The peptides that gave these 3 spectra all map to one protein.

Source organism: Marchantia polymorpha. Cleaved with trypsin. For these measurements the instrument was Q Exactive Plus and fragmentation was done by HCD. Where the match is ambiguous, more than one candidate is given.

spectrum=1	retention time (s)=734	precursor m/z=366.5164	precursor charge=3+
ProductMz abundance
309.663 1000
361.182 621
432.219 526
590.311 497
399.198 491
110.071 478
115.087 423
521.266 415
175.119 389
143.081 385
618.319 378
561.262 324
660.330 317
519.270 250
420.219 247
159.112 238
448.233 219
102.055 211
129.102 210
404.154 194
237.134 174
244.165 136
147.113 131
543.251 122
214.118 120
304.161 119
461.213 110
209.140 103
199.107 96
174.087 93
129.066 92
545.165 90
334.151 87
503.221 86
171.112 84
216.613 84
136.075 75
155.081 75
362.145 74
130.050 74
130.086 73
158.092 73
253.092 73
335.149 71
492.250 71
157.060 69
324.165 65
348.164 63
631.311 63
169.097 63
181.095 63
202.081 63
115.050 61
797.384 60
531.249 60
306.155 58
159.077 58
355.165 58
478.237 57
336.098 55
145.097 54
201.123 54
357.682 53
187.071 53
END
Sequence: NSVHVEAGER
Confidence: secure
Peak identities:
mz,ion
102.055,imm E
110.071,imm H
158.092,y1-17
174.087,a2
175.119,y1
181.095,y3(2+)
202.081,b2
216.613,y4(2+)
304.161,y2
306.155,internal SVH-18
324.165,internal SVH
361.182,y3
399.198,y7(2+)
432.219,y4
492.250,y9(2+)
519.270,b5-18
543.251,y5-18
561.262,y5
660.330,y6
797.384,y7

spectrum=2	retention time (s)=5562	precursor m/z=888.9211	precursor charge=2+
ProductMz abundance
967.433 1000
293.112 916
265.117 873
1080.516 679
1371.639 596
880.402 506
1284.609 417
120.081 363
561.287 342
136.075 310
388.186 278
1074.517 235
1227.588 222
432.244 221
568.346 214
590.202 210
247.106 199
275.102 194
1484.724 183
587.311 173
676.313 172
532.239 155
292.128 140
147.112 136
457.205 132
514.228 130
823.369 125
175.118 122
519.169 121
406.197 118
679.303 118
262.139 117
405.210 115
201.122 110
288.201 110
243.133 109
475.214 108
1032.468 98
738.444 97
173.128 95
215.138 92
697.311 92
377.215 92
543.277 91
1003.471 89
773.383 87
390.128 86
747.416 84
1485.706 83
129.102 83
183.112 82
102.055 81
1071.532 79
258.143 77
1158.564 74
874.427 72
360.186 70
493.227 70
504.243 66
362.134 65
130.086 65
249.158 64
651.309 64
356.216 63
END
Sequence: EYLSGFLSGFDEGLDK
Confidence: secure
Peak identities:
mz,ion
102.055,a1
120.081,imm F
129.102,y1-18
130.086,y1-17
136.075,imm Y
147.112,y1
173.128,internal LS-28
183.112,internal LS-18
201.122,internal LS
258.143,internal LSG
262.139,y2
265.117,a2
275.102,b2-18
292.128,internal SGF
293.112,b2
388.186,b3-18
405.210,internal LSGF
406.197,b3
432.244,y4
475.214,b4-18
493.227,b4
532.239,b5-18
543.277,y5-18
561.287,y5
676.313,y6
679.303,b6-18
697.311,b6
880.402,y8
967.433,y9
1080.516,y10
1227.588,y11
1284.609,y12
1371.639,y13
1484.724,y14
Likely also present: TPPTTTMLEVSPSEITLEGLPPVAGK (3+, m/z 889.14): y6 568.346, y8 738.444, b10 1071.532, b11 1158.564

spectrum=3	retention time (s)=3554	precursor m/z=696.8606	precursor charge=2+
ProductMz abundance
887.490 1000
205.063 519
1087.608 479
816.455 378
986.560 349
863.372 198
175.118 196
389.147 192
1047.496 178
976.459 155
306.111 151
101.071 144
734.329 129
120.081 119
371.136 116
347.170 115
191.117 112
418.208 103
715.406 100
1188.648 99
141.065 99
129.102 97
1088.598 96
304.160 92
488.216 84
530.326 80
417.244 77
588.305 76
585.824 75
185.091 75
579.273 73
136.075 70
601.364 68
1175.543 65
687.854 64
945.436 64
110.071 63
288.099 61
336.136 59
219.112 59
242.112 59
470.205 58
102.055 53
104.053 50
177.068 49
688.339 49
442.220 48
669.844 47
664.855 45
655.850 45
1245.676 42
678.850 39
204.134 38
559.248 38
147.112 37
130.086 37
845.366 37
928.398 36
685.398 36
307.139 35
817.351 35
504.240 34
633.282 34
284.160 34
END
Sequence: M(ox)GTTVATNALLER
Confidence: secure
Peak identities:
mz,ion
102.055,imm E
104.053,imm M
141.065,b2-64
175.118,y1
177.068,a2
205.063,b2
242.112,b3-64
288.099,b3-18
304.160,y2
306.111,b3
389.147,b4-18
417.244,y3
488.216,b5-18
530.326,y4
559.248,b6-18
585.824,y11-18(2+)
601.364,y5
664.855,prec-64(2+)
687.854,prec-18(2+)
688.339,prec-17(2+)
715.406,y6
816.455,y7
887.490,y8
986.560,y9
1087.608,y10
1188.648,y11
1245.676,y12
Likely also present: AFQALETEAEER (2+, m/z 697.33): b2 219.112, b3 347.170, b4 418.208, y4 504.240, y5 633.282, y6 734.329, y7 863.372, y8 976.459, y9 1047.496, y10 1175.543

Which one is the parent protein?
5-oxoprolinase (AXG93_4666s1210, A0A176W262).

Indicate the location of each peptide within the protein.
MGTTVATNALLER (85-97), EYLSGFLSGFDEGLDK (258-273), NSVHVEAGER (1252-1261).

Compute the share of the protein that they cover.
Coverage 3% (39/1278 residues).